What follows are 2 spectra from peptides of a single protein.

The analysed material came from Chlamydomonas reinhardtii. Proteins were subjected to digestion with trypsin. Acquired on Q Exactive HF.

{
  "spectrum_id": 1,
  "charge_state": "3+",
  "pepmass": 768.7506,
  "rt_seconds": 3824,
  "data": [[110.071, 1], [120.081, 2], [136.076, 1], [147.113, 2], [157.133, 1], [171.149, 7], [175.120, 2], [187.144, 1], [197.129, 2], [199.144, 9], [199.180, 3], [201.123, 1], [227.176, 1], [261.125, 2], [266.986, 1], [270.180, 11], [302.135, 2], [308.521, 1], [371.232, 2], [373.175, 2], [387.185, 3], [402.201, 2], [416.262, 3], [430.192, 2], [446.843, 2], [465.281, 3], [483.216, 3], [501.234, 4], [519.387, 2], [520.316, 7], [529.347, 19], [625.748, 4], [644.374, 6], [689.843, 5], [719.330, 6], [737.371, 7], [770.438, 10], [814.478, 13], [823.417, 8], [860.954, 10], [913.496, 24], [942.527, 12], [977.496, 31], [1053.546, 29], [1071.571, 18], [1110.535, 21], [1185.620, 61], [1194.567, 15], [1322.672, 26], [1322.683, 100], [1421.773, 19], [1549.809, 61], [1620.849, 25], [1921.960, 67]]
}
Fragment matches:
175.120	y1
416.262	y4
529.347	y5
644.374	y6
814.478	y8
942.527	y9
1071.571	y10
1185.620	y11
1322.683	y12
1421.773	y13
1549.809	y15
1620.849	y16
1921.960	y19
1053.546	y21²⁺
199.144	b2
270.180	b3
737.371	b15-NH3²⁺
171.149	a2
201.123	int. IS
302.135	int. SDV
371.232	int. VAIS
387.185	int. AISD
110.071	imm. H
Shortlist:
- VVAISDVAGAVHNEQGLDIGALR, probability 99%

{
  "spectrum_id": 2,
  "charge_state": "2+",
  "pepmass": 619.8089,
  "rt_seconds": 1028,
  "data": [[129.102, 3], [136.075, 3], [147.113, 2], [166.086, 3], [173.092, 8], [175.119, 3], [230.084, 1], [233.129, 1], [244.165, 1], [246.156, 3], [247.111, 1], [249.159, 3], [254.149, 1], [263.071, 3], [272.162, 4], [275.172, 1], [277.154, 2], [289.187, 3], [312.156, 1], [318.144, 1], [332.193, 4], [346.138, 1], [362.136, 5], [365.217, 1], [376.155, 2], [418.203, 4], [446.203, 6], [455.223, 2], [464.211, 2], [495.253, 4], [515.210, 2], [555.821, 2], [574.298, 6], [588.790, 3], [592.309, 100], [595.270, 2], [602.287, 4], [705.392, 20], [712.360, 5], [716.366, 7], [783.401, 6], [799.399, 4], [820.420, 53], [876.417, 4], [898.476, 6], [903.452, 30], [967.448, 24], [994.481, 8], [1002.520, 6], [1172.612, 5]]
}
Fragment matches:
147.113	y1
275.172	y3
332.193	y4
495.253	y5
592.309	y6
705.392	y7
820.420	y8
967.448	y9
173.092	b2
272.162	b3
129.102	y1-H2O
903.452	y9-CH4SO
1002.520	y10-CH4SO
254.149	b3-H2O
244.165	a3
247.111	int. VM(ox)
263.071	int. M(ox)D
318.144	int. PYG
362.136	int. VM(ox)D
376.155	int. M(ox)DI
446.203	int. PYGGA
136.075	imm. Y
Shortlist:
- TAVM(ox)DIPYGGAK, probability 99%

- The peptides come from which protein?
  Glutamate dehydrogenase (CHLRE_05g232150v5, A0A2K3DS23).

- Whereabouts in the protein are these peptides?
  TAVMDIPYGGAK (128-139), VVAISDVAGAVHNEQGLDIGALR (270-292).

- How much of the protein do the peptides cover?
  8% of the sequence (35 out of 448 residues).